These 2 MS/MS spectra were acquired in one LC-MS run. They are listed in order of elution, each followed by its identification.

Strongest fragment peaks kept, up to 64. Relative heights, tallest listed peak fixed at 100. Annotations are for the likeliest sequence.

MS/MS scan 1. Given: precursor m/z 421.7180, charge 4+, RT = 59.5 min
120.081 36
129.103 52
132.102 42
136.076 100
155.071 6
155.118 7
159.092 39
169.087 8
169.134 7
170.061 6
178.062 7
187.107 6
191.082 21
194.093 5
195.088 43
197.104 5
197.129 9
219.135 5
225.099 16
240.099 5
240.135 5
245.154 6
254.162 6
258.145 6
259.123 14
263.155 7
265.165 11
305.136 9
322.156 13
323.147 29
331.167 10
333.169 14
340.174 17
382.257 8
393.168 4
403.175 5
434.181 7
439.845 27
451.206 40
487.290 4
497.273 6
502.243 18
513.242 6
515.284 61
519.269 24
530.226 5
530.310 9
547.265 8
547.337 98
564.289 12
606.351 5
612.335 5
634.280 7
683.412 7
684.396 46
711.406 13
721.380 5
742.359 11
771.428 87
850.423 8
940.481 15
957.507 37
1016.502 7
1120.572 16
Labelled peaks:
ion	m/z
immonium Y	136.076
y4	547.337
y6	771.428
y5	684.396
b2	195.088
b4	451.206
immonium W	159.092
y7	957.507
immonium F	120.081
b3	323.147
y8	1120.572
SH internal	225.099
y7-NH3	940.481
b5	564.289
y4-NH3	530.310
b3-H2O	305.136
PRK internal	382.257
b5-NH3	547.265
b4-NH3	434.181
PR internal	254.162
SH-CO internal	197.104
ID: GHQQLYWSHPRKF [99%]
Mods: none
Precursor error: -0.1 ppm
Organism: Homo sapiens

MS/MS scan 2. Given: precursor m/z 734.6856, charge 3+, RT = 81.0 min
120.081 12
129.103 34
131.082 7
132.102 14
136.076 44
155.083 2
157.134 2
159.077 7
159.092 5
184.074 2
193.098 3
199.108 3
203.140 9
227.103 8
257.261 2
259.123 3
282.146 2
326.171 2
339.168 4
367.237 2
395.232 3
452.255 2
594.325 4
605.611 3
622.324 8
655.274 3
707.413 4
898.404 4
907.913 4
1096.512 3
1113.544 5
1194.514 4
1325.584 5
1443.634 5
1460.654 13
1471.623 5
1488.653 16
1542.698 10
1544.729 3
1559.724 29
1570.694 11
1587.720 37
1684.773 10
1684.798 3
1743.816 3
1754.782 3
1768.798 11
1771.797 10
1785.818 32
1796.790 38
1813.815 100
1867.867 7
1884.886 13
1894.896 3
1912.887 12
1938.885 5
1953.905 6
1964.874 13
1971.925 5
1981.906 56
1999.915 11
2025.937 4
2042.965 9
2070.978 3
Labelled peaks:
ion	m/z
b14	1813.815
b16-H2O	1981.906
immonium Y	136.076
b14-NH3	1796.790
b12	1587.720
a14	1785.818
a12	1559.724
b11	1488.653
y1	132.102
a11	1460.654
a15	1884.886
b15	1912.887
b12-NH3	1570.694
b16	1999.915
b13	1684.773
y2	203.140
PE internal	227.103
SA-CO internal	131.082
SA internal	159.077
b11-NH3	1471.623
a16	1971.925
b10	1325.584
b14-H2O^2	898.404
b9-NH3	1194.514
PE-CO internal	199.108
b8	1096.512
b5	655.274
VPE internal	326.171
ID: (pyro)-QEEERERRDNYVPEVSAL [98%]
Mods: cyclisation to pyroglutamate on the N-terminus
Precursor error: +0.0 ppm
Organism: Homo sapiens

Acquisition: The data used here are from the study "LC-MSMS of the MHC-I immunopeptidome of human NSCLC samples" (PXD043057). Species: Homo sapiens. Digestion: none; peptides measured without protease treatment. MS instrument: orbitrap.